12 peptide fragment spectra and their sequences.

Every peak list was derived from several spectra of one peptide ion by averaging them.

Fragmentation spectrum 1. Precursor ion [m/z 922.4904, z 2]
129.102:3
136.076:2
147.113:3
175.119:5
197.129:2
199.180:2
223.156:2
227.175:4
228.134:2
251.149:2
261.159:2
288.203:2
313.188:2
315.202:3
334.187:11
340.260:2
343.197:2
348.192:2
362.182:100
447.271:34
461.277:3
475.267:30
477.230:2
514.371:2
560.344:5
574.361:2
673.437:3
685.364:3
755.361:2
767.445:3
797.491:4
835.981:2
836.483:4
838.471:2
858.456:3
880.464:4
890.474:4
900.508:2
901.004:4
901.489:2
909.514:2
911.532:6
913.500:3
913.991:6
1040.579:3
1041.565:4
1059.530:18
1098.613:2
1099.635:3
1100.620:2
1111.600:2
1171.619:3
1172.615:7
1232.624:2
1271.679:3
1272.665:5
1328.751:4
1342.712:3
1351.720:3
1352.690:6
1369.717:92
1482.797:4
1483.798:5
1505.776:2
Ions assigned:
y1	175.119
a2	197.129
int. LI-CO	199.180
int. LH-CO	223.156
int. LI	227.175
int. LH	251.149
y2	288.203
a3	334.187
int. LIL	340.260
b3	362.182
y8-H2O 2+	447.271
b4	475.267
y4	514.371
y12 2+	685.364
y7	797.491
y15-NH3 2+	858.456
y8	911.532
parent-NH3 2+	913.991
y9	1040.579
y9 M+1	1041.565
y10	1171.619
y11	1272.665
y12-H2O	1351.720
y12-NH3	1352.690
y12	1369.717
y13	1482.797
y13 M+1	1483.798
Best match: Q[Gln->pyro-Glu]LHIPTMENGPELILR
Posterior probability: 99%
Theoretical neutral mass: 1842.9662 Da
Taxon: Mus musculus
Order taken from the database: Q1-H3, G10-E12

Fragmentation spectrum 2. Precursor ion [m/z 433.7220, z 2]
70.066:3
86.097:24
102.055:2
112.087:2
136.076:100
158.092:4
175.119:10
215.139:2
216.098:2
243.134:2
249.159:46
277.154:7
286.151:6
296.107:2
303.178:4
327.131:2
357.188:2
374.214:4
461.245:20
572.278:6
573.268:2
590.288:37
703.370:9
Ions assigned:
Imm-L/I	86.097
Imm-E	102.055
Imm-R-NH3	112.087
Imm-Y	136.076
y1-NH3	158.092
y1	175.119
int. IE-CO	215.139
int. SAG	216.098
int. IE	243.134
a2	249.159
b2	277.154
y3-NH3	286.151
y3	303.178
y4-NH3	357.188
y4	374.214
y5	461.245
y6-H2O	572.278
y6	590.288
y7	703.370
Best match: YIESAGAR
Posterior probability: 99%
Theoretical neutral mass: 865.4294 Da
Taxon: Mus musculus
Order taken from the database: G6-A7

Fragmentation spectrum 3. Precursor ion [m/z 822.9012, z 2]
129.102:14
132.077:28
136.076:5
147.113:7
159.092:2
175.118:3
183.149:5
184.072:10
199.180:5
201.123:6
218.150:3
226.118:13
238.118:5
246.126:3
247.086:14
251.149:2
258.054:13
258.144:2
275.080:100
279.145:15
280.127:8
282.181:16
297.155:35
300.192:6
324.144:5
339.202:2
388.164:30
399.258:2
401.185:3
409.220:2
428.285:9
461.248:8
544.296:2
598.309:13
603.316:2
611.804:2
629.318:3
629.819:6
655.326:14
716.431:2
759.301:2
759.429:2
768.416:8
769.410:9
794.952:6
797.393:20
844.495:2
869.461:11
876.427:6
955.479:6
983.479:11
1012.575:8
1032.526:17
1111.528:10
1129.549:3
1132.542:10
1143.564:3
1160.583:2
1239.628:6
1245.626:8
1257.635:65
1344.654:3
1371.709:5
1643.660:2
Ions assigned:
y1-H2O	129.102
Imm-Y	136.076
y1	147.113
Imm-W	159.092
int. PQ	226.118
a2	247.086
b2-NH3	258.054
y2-NH3	258.144
b2	275.080
int. HW	324.144
int. IPQ	339.202
b3	388.164
int. TIGH	409.220
y3	461.248
y4	598.309
int. PQYTI	603.316
y10 2+	629.318
y5	655.326
y6	768.416
y7	869.461
y8	1032.526
y9-NH3	1143.564
y9	1160.583
y10-H2O	1239.628
y10	1257.635
Best match: NC[Carbamidomethyl]IPQYTIGHWQK
Posterior probability: 99%
Theoretical neutral mass: 1643.7878 Da
Taxon: Mus musculus
Order taken from the database: N1-C2, W11-Q12

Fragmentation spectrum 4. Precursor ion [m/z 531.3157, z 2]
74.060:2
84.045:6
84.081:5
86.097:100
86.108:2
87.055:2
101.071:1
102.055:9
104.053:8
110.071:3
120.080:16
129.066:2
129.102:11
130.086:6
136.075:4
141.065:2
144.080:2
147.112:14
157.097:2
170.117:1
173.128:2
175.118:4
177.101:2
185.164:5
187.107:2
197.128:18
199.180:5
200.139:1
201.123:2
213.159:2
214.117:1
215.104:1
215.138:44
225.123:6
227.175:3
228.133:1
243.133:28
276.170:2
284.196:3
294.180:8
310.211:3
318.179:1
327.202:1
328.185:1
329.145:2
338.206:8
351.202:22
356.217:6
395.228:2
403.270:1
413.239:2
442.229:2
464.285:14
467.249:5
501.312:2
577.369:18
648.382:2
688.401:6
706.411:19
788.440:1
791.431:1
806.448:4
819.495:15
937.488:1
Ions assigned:
Imm-E-H2O	84.045
Imm-K-NH3	84.081
Imm-L/I	86.097
a1	102.055
Imm-F	120.080
y1-H2O	129.102
y1-NH3	130.086
y1	147.112
int. IL-CO	199.180
a2	215.138
b2-H2O	225.123
int. IL	227.175
b2	243.133
y2-H2O	276.170
int. LLG	284.196
y2	294.180
int. LGF	318.179
b3-H2O	338.206
y3	351.202
b3	356.217
int. ELLG	413.239
y4	464.285
b4-H2O	467.249
y5	577.369
y6-H2O	688.401
y6	706.411
y7	819.495
Best match: EILELLGFK
Posterior probability: 99%
Theoretical neutral mass: 1060.6168 Da
Taxon: Mus musculus
Order taken from the database: E1-I2

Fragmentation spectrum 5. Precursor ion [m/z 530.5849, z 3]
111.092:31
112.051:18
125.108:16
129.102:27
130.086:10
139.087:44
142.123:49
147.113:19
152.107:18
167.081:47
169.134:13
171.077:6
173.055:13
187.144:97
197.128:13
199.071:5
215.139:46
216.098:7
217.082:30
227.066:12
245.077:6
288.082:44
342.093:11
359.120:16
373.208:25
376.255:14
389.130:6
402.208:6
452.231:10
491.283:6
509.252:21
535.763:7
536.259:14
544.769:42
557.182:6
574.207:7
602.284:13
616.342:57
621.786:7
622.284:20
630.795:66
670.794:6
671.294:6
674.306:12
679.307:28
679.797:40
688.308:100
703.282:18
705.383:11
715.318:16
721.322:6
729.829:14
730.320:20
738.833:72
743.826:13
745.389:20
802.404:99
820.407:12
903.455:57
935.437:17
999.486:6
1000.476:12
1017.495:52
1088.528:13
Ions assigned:
y1-H2O	129.102
y1-NH3	130.086
y1	147.113
int. DG	173.055
a2	187.144
b2-H2O	197.128
int. TD-H2O	199.071
b2	215.139
int. NT	216.098
int. TD	217.082
int. DGD	288.082
int. DGDA	359.120
y3	373.208
int. TDGD	389.130
y8 2+	452.231
y9 2+	509.252
y10-H2O 2+	535.763
y10-NH3 2+	536.259
y10 2+	544.769
y11 2+	602.284
y5	616.342
y12-H2O 2+	621.786
y12-NH3 2+	622.284
y12 2+	630.795
y13-H2O 2+	679.307
y13-NH3 2+	679.797
y13 2+	688.308
y14-H2O 2+	729.829
y14-NH3 2+	730.320
y14 2+	738.833
y6	745.389
y7	802.404
y8	903.455
y9-H2O	999.486
y9-NH3	1000.476
y9	1017.495
y10	1088.528
Best match: LTDGDANTGESRPEK
Posterior probability: 99%
Theoretical neutral mass: 1588.7329 Da
Taxon: Mus musculus
Order taken from the database: S11-R12, P13-E14

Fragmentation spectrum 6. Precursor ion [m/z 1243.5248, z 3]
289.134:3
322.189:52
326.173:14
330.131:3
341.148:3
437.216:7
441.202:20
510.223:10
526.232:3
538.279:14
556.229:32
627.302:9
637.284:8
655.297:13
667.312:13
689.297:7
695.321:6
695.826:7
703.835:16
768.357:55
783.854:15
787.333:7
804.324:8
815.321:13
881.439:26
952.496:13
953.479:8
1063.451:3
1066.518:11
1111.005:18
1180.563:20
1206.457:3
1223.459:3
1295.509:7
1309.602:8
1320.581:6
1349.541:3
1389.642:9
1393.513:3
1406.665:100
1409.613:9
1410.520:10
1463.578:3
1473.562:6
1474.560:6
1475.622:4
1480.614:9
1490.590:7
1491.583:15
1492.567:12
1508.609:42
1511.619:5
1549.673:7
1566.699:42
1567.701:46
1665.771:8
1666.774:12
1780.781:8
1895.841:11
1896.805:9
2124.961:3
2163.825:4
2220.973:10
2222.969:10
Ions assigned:
int. C[Carbamidomethyl]K	289.134
y2	322.189
int. PDI	326.173
int. DDV	330.131
int. PEN	341.148
y3	437.216
int. PDID	441.202
int. PENNA	526.232
y4	538.279
int. PDIDD	556.229
y11 2+	655.297
y5	667.312
b6	689.297
y12-NH3 2+	695.321
y12-NH3 2+ M+1	695.826
y12 2+	703.835
y6	768.357
y13 2+	783.854
b7	804.324
y7	881.439
y8	952.496
y9	1066.518
y19 2+	1111.005
y10	1180.563
b11	1295.509
y11	1309.602
y12	1406.665
a13	1480.614
b13-H2O	1490.590
b13-NH3	1491.583
b13-NH3 M+1	1492.567
b13	1508.609
y26-H2O 2+	1511.619
y13-NH3	1549.673
y13	1566.699
y13 M+1	1567.701
y14	1665.771
y14 M+1	1666.774
y15	1780.781
y16	1895.841
y19	2220.973
Best match: GDIC[Carbamidomethyl]KDDFDNDNVPDIDDVC[Carbamidomethyl]PENNAITETDFR
Posterior probability: 99%
Theoretical neutral mass: 3727.5526 Da
Taxon: Mus musculus
Order taken from the database: G1-D6, F8-D11, N12-V13, P14-I16, F31-R32

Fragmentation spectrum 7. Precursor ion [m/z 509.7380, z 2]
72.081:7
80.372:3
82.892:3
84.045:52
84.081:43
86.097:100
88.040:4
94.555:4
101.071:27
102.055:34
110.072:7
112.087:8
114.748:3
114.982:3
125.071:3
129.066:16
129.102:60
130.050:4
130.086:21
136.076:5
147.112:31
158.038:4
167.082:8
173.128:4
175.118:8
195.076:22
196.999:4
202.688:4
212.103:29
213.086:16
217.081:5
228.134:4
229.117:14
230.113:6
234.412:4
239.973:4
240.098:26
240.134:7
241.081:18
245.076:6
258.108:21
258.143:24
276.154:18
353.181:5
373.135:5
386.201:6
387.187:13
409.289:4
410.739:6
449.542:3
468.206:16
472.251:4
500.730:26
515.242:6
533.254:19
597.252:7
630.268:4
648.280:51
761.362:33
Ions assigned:
Imm-E-H2O	84.045
Imm-K-NH3	84.081
Imm-L/I	86.097
Imm-D	88.040
a1	101.071
Imm-E	102.055
y1-H2O	129.102
y1-NH3	130.086
y1	147.112
int. DE-CO	217.081
int. LD	229.117
a2	230.113
b2-H2O	240.098
b2-NH3	241.081
int. DE	245.076
b2	258.108
y2-H2O	258.143
y2	276.154
b3-H2O	353.181
int. DEQ	373.135
y3-H2O	386.201
y3-NH3	387.187
b4-H2O	468.206
parent-H2O 2+	500.730
y4-H2O	515.242
y4	533.254
b5-H2O	597.252
y5-H2O	630.268
y5	648.280
y6	761.362
Best match: QELDEQEK
Posterior probability: 99%
Theoretical neutral mass: 1017.4615 Da
Taxon: Mus musculus
Order taken from the database: Q1-E2, E5-Q6

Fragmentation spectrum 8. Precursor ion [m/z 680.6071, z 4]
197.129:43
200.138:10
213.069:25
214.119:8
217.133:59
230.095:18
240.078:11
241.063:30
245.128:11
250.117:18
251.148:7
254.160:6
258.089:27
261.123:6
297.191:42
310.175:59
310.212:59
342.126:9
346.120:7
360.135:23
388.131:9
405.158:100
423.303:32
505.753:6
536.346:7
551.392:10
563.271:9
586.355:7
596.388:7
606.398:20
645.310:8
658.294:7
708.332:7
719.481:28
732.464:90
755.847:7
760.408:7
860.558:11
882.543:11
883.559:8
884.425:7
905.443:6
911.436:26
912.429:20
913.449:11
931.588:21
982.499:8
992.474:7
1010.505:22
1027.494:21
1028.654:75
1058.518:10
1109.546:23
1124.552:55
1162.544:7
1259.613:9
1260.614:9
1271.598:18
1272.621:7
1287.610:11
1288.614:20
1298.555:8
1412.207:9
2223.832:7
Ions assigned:
a2	230.095
b2-H2O	240.078
b2	258.089
int. PAK	297.191
y2	310.175
int. PVL	310.212
b3	405.158
y4	536.346
int. PVLLY	586.355
int. PAKPVL	606.398
b11 2+	658.294
y6	732.464
b13-H2O 2+	755.847
y7	860.558
y8	931.588
y9	1028.654
b11-NH3	1298.555
Best match: C[Carbamidomethyl]PFPPRPENGYVNYPAKPVLLYK
Posterior probability: 90%
Theoretical neutral mass: 2718.3992 Da
Taxon: Mus musculus
Order taken from the database: C1-P2, P4-Y11, V12-Y14, P18-V19, Y22-K23

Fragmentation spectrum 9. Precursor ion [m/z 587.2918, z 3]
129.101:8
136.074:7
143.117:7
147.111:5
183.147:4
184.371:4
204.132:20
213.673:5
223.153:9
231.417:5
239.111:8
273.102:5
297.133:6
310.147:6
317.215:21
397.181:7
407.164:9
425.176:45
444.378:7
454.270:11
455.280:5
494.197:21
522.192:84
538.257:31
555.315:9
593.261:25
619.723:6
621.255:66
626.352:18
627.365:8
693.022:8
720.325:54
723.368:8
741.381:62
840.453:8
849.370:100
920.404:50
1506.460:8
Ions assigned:
y1-H2O	129.101
y1	147.111
y2	204.132
int. TH	239.111
int. ATH	310.147
y3	317.215
b8 2+	425.176
y4	454.270
y4 M+1	455.280
a5	494.197
b5	522.192
y5	555.315
a6	593.261
b6	621.255
y6	626.352
y6 M+1	627.365
b7	720.325
y7-H2O	723.368
y7	741.381
y8	840.453
b8	849.370
b9	920.404
Best match: Q[Gln->pyro-Glu]DGTHVVEAVDATHIGK
Posterior probability: 99%
Theoretical neutral mass: 1758.8537 Da
Taxon: Mus musculus
Order taken from the database: Q1-H5

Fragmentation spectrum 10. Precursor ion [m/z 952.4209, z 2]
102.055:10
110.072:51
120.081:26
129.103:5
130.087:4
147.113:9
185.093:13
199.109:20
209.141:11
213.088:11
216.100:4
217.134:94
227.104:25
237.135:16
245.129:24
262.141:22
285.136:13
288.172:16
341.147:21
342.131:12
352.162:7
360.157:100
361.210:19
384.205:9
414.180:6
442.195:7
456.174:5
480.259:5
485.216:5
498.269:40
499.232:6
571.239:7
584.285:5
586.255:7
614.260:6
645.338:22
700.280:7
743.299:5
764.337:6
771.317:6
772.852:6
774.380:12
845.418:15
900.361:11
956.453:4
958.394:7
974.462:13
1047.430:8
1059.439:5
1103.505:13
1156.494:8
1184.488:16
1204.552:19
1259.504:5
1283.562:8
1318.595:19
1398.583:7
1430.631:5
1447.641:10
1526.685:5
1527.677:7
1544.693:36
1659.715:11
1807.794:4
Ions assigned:
Imm-E	102.055
Imm-H	110.072
Imm-F	120.081
y1-H2O	129.103
y1-NH3	130.087
y1	147.113
int. DP-CO	185.093
int. PE-CO	199.109
int. HV-CO	209.141
int. DP	213.088
int. NT	216.100
a2	217.134
int. PE	227.104
int. HV	237.135
b2	245.129
y2	262.141
int. FH	285.136
int. PEN	341.147
int. DPE	342.131
int. HVD	352.162
b3	360.157
y3	361.210
int. FHV	384.205
int. EFH	414.180
int. PENT	442.195
int. DPEN	456.174
y4-H2O	480.259
int. AEFH	485.216
y4	498.269
int. FHVD	499.232
int. PENTE	571.239
b5	586.255
y5	645.338
int. PENTEE	700.280
y13-NH3 2+	764.337
y13 2+	772.852
y6	774.380
y7	845.418
y8-H2O	956.453
y8	974.462
b9	1059.439
y9	1103.505
y10	1204.552
b11	1259.504
y11	1318.595
y12	1447.641
y13-H2O	1526.685
y13-NH3	1527.677
y13	1544.693
y14	1659.715
Best match: PFDPENTEEAEFHVDK
Posterior probability: 99%
Theoretical neutral mass: 1902.8272 Da
Taxon: Mus musculus
Order taken from the database: P1-F2

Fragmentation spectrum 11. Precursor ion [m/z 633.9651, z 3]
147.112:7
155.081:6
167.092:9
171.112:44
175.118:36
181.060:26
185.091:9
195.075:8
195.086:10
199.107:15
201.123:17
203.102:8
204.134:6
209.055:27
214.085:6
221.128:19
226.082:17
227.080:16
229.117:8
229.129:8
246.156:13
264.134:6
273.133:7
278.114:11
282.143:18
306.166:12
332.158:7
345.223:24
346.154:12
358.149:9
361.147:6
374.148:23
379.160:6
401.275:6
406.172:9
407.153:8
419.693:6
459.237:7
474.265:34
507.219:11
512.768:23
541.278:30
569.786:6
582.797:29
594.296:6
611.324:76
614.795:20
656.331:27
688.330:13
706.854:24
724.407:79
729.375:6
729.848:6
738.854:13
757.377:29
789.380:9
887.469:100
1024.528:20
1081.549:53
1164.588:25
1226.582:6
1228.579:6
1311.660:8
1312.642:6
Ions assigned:
int. GH-CO	167.092
int. VA	171.112
y1	175.118
int. TT-H2O	185.091
int. GH	195.086
int. PT	199.107
int. EV-CO	201.123
int. TT	203.102
b2-NH3	209.055
b2	226.082
int. EV	229.117
y2-NH3	229.129
y2	246.156
y5 2+	306.166
y3	345.223
int. GHY	358.149
b4-H2O	406.172
b4-NH3	407.153
y4	474.265
y8 2+	512.768
y9 2+	541.278
y10-CH4SO 2+	582.797
y5-NH3	594.296
y5	611.324
y10 2+	614.795
y11-CH4SO 2+	656.331
y11 2+	688.330
y12-CH4SO 2+	706.854
y6	724.407
y12-H2O 2+	729.848
y12 2+	738.854
y13-CH4SO 2+	757.377
y13 2+	789.380
y7	887.469
y8	1024.528
y9	1081.549
y10-CH4SO	1164.588
y10	1228.579
y11-CH4SO	1311.660
y11-CH4SO M+1	1312.642
Best match: E[Glu->pyro-Glu]NPTTFM[Oxidation]GHYLHEVAR
Posterior probability: 99%
Theoretical neutral mass: 1898.8734 Da
Taxon: Mus musculus
Order taken from the database: E1-N2

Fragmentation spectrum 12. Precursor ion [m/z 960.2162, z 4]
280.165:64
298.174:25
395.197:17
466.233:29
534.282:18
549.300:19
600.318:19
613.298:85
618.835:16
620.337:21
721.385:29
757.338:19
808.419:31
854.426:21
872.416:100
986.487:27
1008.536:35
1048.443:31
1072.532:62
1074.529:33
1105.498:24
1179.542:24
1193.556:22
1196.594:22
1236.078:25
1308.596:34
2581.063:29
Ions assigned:
int. LSP-H2O	280.165
int. LSP	298.174
y3	395.197
y4	466.233
y5-CH4SO	549.300
y5	613.298
y6-CH4SO	620.337
y7-CH4SO	721.385
y8-CH4SO	808.419
y8-H2O	854.426
b7	872.416
y18 2+	986.487
y10-CH4SO	1008.536
b18 2+	1048.443
y10	1072.532
b9-NH3	1105.498
b10	1193.556
b11	1308.596
Best match: FATNFYQHLADSKNDNDNIFLSPLSISTAFAM[Oxidation]TK
Posterior probability: 90%
Theoretical neutral mass: 3836.8356 Da
Taxon: Mus musculus
Order taken from the database: F1-Q7, H8-A10, S12-N16, D17-N18, I19-L24, S25-A29, M32-K34

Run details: Organism: Mus musculus. These are HCD spectra.